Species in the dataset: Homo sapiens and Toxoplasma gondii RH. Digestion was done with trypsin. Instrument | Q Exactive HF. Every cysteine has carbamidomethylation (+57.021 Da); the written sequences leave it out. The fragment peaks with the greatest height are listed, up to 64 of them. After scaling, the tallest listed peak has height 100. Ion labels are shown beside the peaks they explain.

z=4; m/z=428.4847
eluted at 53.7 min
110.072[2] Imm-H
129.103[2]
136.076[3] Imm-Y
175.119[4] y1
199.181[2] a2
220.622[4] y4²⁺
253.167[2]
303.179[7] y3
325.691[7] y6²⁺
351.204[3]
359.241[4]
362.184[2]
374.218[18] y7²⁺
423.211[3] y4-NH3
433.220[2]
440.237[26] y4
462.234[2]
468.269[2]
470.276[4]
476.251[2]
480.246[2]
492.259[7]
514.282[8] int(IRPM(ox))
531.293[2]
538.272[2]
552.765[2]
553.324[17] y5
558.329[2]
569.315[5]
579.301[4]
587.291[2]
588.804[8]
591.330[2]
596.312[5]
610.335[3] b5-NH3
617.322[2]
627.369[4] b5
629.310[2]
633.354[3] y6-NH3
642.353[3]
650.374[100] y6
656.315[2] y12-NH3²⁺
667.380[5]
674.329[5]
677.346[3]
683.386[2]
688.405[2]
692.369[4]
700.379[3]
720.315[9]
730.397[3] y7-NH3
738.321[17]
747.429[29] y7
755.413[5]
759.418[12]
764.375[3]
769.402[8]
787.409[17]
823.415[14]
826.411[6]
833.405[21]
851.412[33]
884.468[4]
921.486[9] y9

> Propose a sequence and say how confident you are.
1. IIRPM(ox)YSSPPLHGAR	99%

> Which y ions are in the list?
y1, y3, y4, y5, y6, y7 and y9.